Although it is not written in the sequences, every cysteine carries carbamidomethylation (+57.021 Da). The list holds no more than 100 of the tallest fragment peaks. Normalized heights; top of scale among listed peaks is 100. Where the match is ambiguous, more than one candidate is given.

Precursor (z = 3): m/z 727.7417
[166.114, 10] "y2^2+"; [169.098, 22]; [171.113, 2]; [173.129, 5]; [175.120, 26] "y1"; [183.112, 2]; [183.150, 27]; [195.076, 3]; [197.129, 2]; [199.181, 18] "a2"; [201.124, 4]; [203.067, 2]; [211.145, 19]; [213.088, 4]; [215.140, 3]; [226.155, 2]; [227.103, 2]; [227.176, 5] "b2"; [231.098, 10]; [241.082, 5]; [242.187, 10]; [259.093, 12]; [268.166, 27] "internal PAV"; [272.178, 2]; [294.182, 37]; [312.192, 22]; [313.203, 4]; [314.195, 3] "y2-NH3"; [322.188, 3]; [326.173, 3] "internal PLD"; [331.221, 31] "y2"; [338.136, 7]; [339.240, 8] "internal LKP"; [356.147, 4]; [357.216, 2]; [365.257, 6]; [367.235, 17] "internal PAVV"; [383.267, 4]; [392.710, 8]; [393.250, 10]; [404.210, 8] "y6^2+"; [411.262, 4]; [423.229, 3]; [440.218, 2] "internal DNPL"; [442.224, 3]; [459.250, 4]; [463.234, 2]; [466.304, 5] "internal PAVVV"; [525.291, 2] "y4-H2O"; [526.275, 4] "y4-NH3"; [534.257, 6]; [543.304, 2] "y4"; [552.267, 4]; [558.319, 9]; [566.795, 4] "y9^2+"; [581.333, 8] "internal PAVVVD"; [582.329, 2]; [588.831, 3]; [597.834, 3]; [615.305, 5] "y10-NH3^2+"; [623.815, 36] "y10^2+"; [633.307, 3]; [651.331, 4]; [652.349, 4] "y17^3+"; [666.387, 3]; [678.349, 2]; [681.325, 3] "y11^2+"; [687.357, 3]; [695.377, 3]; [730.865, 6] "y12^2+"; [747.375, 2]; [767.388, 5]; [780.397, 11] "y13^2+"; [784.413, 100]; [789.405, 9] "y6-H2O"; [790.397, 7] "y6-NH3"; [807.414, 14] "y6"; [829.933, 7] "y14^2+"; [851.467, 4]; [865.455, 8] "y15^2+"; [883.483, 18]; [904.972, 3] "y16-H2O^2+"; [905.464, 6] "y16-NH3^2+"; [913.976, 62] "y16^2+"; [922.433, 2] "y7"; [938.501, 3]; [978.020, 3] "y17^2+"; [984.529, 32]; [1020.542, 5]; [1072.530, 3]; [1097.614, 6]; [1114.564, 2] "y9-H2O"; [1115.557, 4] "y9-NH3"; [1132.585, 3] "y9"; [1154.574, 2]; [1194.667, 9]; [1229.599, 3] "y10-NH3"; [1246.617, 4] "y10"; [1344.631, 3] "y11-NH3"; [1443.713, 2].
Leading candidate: LLKPAVVVDNPLDTYPDRR
Confidence in the match: 99%
PTMs: none
Calculated monoisotopic mass: 2180.1954 Da
Share of listed intensity explained: 44%
Bond coverage: 14 of 18
From protein: Nitrite oxidoreductase subunit A (narG, Q1PZD8)
Position in protein: 30-48
Taxon: Kuenenia stuttgartiensis
Precursor neutral mass: 2180.203 Da
Residues the ladder does not order: P11-L12, T14-Y15, P16-D17
Likely interfering peptide: EEPLTVPEVHFR/2 at m/z 726.88, with 259.093 (b2), 322.188 (y2), 356.147 (b3), 459.250 (y3), 558.319 (y4), 687.357 (y5), 784.413 (y6), 883.483 (y7), 984.529 (y8), 1097.614 (y9), 1194.667 (y10)

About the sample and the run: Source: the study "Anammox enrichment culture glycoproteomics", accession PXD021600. The study covers Candidatus Kuenenia stuttgartensis and Candidatus Brocadia sapporoensis. Conditions of this sample: material: enrichment culture biomass. Proteolysis was carried out with trypsin. Instrument: Q Exactive (fragmentation by HCD).